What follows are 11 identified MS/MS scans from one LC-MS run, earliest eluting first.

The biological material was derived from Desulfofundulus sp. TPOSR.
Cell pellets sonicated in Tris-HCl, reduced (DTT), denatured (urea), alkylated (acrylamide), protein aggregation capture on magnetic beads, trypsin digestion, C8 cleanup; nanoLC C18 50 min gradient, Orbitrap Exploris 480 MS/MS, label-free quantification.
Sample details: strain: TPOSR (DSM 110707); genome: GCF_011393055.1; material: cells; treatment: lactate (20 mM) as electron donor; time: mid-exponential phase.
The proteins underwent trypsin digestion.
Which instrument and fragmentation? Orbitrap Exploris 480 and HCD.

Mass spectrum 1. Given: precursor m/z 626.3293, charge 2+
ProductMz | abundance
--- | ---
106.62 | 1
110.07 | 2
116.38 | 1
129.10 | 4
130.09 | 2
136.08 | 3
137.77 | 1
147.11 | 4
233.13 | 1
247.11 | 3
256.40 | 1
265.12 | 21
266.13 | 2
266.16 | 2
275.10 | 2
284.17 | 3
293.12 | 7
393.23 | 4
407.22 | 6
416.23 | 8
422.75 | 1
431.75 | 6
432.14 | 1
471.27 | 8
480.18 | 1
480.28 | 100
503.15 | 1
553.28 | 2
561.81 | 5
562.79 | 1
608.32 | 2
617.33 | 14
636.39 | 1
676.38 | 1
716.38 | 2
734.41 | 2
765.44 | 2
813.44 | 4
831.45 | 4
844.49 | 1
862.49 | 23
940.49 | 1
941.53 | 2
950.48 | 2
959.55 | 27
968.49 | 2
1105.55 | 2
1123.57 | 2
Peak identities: 110.07 is immonium H, 129.10 is y(1)-H2O, 130.09 is y(1)-NH3, 136.08 is immonium Y, 147.11 is y(1), 265.12 is a(2), 266.16 is y(2)-H2O, 275.10 is b(2)-H2O, 284.17 is y(2), 293.12 is b(2), 431.75 is y(7)++, 471.27 is y(8)-H2O++, 480.28 is y(8)++, 553.28 is b(9)++, 561.81 is y(9)++, 617.33 is prec-H2O++, 636.39 is y(5), 716.38 is internal PERPVH, 765.44 is y(6), 844.49 is y(7)-H2O, 862.49 is y(7), 940.49 is a(8), 941.53 is y(8)-H2O, 950.48 is b(8)-H2O, 959.55 is y(8), 968.49 is b(8), 1105.55 is b(9)
Sequence: EYPPERPVHK
Conf.: confident

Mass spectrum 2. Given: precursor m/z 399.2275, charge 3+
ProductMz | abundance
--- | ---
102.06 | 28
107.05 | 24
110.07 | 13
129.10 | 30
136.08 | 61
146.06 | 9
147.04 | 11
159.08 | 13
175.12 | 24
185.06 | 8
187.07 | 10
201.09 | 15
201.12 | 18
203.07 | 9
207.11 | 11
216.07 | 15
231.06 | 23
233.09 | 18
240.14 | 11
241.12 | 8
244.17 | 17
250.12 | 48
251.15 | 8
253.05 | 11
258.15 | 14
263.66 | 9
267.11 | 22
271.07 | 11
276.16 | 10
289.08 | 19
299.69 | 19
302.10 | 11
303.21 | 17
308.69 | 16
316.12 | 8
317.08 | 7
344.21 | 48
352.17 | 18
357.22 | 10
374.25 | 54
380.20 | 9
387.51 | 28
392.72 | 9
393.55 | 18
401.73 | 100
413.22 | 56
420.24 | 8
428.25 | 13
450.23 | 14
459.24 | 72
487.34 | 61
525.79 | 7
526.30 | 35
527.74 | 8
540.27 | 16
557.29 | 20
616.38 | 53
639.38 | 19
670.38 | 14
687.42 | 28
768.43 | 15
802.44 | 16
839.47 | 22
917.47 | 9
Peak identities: 102.06 is immonium E, 110.07 is immonium H, 129.10 is y(1)-H2O, 207.11 is y(3)++, 240.14 is b(2)-H2O, 241.12 is b(2)-NH3, 258.15 is b(2), 263.66 is y(4)++, 276.16 is y(2), 357.22 is b(3), 380.20 is internal LHE, 393.55 is prec-NH3+++, 413.22 is y(3), 420.24 is y(7)++, 428.25 is b(4), 525.79 is y(9)-NH3++, 526.30 is y(4), 540.27 is b(5)-NH3, 557.29 is b(5), 639.38 is y(5), 670.38 is b(6), 768.43 is y(6), 839.47 is y(7)
Sequence: KEVAELLHEK
Conf.: probable
Likely also present: NYDDAELAKR, 3+, precursor 398.86. Ions: 175.12 is y(1), 303.21 is y(2), 374.25 is y(3), 487.34 is y(4), 616.38 is y(5), 687.42 is y(6), 802.44 is y(7), 917.47 is y(8)

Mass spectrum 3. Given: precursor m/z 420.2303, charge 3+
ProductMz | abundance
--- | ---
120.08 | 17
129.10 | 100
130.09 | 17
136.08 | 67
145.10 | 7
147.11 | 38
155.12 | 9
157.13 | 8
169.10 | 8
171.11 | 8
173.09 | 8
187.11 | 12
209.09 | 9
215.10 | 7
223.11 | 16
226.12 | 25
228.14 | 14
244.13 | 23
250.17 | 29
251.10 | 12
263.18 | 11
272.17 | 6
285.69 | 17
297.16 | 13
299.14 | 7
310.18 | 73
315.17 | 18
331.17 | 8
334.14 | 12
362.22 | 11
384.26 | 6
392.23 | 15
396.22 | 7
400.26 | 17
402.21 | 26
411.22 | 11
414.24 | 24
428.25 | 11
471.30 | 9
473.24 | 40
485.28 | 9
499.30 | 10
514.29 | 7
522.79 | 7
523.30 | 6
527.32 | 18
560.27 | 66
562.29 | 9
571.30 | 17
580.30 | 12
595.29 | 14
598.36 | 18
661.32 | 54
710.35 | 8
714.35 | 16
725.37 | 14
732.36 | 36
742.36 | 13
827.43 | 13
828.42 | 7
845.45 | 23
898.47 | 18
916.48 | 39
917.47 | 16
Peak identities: 129.10 is y(1)-H2O, 130.09 is y(1)-NH3, 136.08 is immonium Y, 145.10 is internal AT-CO, 147.11 is y(1), 173.09 is internal AT, 187.11 is a(2), 215.10 is b(2), 223.11 is internal SY-CO, 244.13 is internal DK, 251.10 is internal SY, 310.18 is y(2), 315.17 is internal DKA, 331.17 is y(5)++, 384.26 is internal KALA, 396.22 is b(4)-H2O, 414.24 is b(4), 428.25 is internal DKAL, 473.24 is y(3), 522.79 is y(9)++, 527.32 is b(5), 560.27 is y(4), 571.30 is y(10)-H2O++, 580.30 is y(10)++, 598.36 is b(6), 661.32 is y(5), 714.35 is y(6)-H2O, 732.36 is y(6), 827.43 is y(7)-H2O, 828.42 is y(7)-NH3, 845.45 is y(7), 898.47 is y(8)-H2O, 916.48 is y(8)
Sequence: VDKALATSYYK
Conf.: confident

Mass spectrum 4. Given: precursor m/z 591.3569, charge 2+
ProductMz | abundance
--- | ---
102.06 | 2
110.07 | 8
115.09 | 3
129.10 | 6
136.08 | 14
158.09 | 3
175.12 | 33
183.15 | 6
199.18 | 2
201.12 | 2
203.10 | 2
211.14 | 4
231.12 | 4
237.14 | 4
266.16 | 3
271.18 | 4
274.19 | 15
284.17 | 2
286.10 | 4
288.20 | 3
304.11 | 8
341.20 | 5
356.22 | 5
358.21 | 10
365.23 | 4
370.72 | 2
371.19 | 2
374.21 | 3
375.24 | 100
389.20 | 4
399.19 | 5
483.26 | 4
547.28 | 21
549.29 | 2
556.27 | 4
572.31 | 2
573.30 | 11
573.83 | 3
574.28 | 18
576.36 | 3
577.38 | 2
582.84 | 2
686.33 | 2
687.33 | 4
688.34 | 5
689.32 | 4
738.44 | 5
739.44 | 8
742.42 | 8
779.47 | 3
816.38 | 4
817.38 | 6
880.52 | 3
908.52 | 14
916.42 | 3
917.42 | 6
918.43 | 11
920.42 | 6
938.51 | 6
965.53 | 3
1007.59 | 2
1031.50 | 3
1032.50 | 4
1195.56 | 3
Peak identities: 102.06 is immonium E, 158.09 is y(1)-NH3, 175.12 is y(1), 199.18 is a(2), 274.19 is y(2), 582.84 is prec-NH3++, 742.42 is y(6), 779.47 is b(7), 908.52 is b(8), 938.51 is y(8)-NH3, 1007.59 is b(9)
Sequence: LLGRPLEEVR
Conf.: probable

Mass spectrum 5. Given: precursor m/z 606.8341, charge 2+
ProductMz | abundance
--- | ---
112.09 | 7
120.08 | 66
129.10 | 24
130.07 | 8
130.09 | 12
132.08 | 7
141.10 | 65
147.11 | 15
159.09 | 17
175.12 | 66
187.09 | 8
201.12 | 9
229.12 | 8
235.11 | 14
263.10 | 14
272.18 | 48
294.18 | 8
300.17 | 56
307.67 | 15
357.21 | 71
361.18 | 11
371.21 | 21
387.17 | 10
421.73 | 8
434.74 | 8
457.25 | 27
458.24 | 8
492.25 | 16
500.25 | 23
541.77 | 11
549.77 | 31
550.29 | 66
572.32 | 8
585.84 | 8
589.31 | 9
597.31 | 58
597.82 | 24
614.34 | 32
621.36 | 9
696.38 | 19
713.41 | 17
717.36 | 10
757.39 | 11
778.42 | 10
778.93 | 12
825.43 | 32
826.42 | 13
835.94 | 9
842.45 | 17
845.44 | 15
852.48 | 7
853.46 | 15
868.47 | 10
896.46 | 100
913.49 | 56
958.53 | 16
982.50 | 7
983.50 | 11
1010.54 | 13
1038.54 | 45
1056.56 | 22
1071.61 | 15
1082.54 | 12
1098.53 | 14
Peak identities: 112.09 is immonium R-NH3, 159.09 is immonium W, 175.12 is y(1), 201.12 is internal EV-CO, 229.12 is internal EV, 272.18 is a(2), 300.17 is b(2), 307.67 is y(5)++, 357.21 is y(6)++, 361.18 is y(3), 371.21 is b(3), 387.17 is internal WAE, 421.73 is y(7)++, 457.25 is y(8)++, 500.25 is b(4), 541.77 is y(9)-NH3++, 550.29 is y(9)++, 597.31 is y(5)-NH3, 597.82 is prec-H2O++, 614.34 is y(5), 696.38 is b(6), 713.41 is y(6), 825.43 is y(7)-NH3, 842.45 is y(7), 852.48 is b(7), 896.46 is y(8)-NH3, 913.49 is y(8), 1010.54 is a(9), 1038.54 is b(9), 1082.54 is y(9)-NH3
Sequence: LWAEVPRGER
Conf.: probable

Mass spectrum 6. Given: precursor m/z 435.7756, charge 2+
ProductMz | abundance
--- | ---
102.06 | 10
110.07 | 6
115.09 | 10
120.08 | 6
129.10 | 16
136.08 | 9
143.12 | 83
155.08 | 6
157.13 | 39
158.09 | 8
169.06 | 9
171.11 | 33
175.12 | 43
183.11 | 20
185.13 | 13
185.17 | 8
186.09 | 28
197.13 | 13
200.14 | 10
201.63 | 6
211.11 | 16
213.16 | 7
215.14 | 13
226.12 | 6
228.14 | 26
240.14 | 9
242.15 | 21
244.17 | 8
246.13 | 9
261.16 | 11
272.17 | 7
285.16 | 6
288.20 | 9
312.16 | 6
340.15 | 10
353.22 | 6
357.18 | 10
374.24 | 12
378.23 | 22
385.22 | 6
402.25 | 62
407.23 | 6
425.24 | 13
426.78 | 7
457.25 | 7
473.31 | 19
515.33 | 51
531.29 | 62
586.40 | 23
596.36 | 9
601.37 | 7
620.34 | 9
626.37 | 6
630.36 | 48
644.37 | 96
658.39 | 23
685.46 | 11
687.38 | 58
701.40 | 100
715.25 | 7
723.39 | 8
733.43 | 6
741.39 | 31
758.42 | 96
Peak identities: 129.10 is y(1)-H2O, 158.09 is a(2), 169.06 is b(2)-NH3, 186.09 is b(2), 261.16 is y(2), 285.16 is b(3), 374.24 is y(3), 426.78 is prec-H2O++, 473.31 is y(4), 586.40 is y(5), 685.46 is y(6)
Sequence: ANVLVLNK
Conf.: probable

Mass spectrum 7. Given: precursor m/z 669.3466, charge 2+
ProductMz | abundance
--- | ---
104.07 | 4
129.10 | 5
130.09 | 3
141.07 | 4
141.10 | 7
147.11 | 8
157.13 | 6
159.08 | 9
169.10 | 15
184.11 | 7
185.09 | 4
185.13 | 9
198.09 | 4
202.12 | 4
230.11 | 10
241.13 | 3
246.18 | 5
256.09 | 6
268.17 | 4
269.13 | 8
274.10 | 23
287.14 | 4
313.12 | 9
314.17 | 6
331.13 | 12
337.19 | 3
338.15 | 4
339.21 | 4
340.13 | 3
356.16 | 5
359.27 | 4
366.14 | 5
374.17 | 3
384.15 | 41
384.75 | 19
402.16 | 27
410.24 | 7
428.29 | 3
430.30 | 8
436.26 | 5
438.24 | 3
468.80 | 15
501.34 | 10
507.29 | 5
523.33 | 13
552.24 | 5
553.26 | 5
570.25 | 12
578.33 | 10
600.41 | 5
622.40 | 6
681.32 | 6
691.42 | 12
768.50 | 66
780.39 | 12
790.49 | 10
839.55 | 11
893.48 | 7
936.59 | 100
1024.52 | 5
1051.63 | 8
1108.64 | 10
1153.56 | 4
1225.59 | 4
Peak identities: 129.10 is y(1)-H2O, 130.09 is y(1)-NH3, 147.11 is y(1), 157.13 is a(2), 185.13 is b(2), 314.17 is b(3), 438.24 is y(4), 553.26 is y(5), 681.32 is y(6), 780.39 is y(7), 893.48 is y(8), 1024.52 is y(9), 1153.56 is y(10)
Sequence: LAEMLVQDYGAK
Conf.: probable

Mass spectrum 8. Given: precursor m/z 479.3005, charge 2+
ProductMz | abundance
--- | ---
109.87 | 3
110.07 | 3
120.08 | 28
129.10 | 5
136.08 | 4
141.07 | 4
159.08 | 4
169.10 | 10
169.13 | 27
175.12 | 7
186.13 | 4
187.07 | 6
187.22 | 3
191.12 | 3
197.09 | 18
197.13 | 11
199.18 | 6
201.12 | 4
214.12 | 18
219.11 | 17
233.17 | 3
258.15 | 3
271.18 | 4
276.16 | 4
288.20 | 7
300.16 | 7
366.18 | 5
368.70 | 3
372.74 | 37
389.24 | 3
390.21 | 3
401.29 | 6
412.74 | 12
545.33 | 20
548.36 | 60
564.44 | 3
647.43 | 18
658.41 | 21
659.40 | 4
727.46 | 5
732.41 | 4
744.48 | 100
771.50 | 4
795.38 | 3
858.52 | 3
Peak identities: 120.08 is immonium F, 169.13 is internal PV-CO, 175.12 is y(1), 186.13 is a(2), 197.09 is b(2)-NH3, 197.13 is internal PV, 214.12 is b(2), 271.18 is y(2)-NH3, 288.20 is y(2), 372.74 is y(6)++, 401.29 is y(3), 548.36 is y(4), 647.43 is y(5), 727.46 is y(6)-NH3, 744.48 is y(6), 858.52 is y(7)
Sequence: VNPVFILR
Conf.: confident

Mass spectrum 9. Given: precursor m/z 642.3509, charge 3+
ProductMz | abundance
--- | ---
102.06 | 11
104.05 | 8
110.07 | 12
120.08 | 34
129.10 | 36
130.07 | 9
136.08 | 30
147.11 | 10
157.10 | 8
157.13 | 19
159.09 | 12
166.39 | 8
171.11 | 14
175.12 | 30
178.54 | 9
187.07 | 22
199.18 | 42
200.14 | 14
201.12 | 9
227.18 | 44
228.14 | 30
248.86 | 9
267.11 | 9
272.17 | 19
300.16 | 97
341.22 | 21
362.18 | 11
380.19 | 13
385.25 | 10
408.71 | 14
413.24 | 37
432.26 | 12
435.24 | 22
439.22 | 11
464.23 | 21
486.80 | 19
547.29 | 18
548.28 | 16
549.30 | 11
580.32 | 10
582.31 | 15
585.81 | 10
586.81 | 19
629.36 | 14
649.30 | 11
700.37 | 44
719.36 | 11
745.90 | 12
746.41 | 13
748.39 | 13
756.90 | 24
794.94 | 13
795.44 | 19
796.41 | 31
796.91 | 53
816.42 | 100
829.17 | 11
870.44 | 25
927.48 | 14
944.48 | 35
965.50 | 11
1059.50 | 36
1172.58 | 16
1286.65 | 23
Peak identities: 110.07 is immonium H, 120.08 is immonium F, 136.08 is immonium Y, 175.12 is y(1), 187.07 is b(2), 199.18 is internal II-CO, 200.14 is internal IN-CO, 227.18 is internal II, 228.14 is internal IN, 272.17 is y(2), 300.16 is b(3), 341.22 is internal LIN, 385.25 is a(4), 408.71 is y(6)++, 413.24 is b(4), 435.24 is y(3), 464.23 is y(7)-NH3++, 582.31 is y(4), 586.81 is y(9)++, 700.37 is y(11)++, 719.36 is y(5), 745.90 is b(13)++, 748.39 is y(12)-NH3++, 756.90 is y(12)++, 816.42 is y(6), 944.48 is y(7), 1059.50 is y(8), 1172.58 is y(9), 1286.65 is y(10)
Sequence: ADIILINLDQPHFYPR
Conf.: confident

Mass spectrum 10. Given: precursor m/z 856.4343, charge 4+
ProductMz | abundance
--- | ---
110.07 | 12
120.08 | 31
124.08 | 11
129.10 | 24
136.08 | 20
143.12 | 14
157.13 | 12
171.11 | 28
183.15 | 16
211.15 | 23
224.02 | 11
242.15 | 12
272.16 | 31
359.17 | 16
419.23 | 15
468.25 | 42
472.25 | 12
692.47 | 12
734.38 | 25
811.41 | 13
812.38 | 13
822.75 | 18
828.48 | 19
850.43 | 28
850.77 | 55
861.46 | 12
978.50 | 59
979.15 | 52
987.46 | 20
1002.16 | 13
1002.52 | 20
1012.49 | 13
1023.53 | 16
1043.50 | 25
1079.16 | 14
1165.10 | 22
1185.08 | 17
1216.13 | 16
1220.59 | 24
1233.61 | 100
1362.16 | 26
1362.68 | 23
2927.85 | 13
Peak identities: 110.07 is immonium H, 120.08 is immonium F, 136.08 is immonium Y, 143.12 is internal GL-CO, 171.11 is internal GL, 183.15 is internal PL-CO, 211.15 is internal PL, 272.16 is b(3), 419.23 is b(4), 468.25 is internal PLEQ, 472.25 is b(5)-H2O, 822.75 is y(21)+++, 978.50 is y(25)+++, 979.15 is b(26)+++, 1002.16 is y(26)+++, 1043.50 is y(17)++, 1185.08 is y(20)++, 1220.59 is y(10), 1233.61 is y(21)++, 1362.16 is y(23)++
Sequence: SAIFAPLEQPGLIILDEEHEPSYKQEESPR
Conf.: probable

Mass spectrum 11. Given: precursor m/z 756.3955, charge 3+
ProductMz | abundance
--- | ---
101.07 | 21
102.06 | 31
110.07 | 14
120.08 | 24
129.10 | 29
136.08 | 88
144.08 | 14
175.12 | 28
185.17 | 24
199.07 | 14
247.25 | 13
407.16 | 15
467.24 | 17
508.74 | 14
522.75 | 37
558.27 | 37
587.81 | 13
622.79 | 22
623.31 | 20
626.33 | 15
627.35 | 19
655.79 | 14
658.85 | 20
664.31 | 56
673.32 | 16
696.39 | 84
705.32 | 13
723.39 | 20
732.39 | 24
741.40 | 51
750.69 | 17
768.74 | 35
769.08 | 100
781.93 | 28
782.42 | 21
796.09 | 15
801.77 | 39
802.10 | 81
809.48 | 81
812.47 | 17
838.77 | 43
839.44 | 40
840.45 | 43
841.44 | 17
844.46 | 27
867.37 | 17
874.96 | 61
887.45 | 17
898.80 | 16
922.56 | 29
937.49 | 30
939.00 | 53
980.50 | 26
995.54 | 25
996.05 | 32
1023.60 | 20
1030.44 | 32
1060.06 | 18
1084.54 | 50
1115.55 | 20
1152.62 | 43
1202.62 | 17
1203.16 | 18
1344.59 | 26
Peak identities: 101.07 is immonium Q, 102.06 is immonium E, 110.07 is immonium H, 120.08 is immonium F, 175.12 is y(1), 522.75 is b(10)++, 558.27 is b(11)++, 622.79 is b(12)++, 664.31 is b(13)-H2O++, 673.32 is b(13)++, 696.39 is y(5), 809.48 is y(6), 922.56 is y(7), 1023.60 is y(8), 1084.54 is y(19)++, 1152.62 is y(9)
Sequence: VALGHHADDQAETILFNFLR
Conf.: probable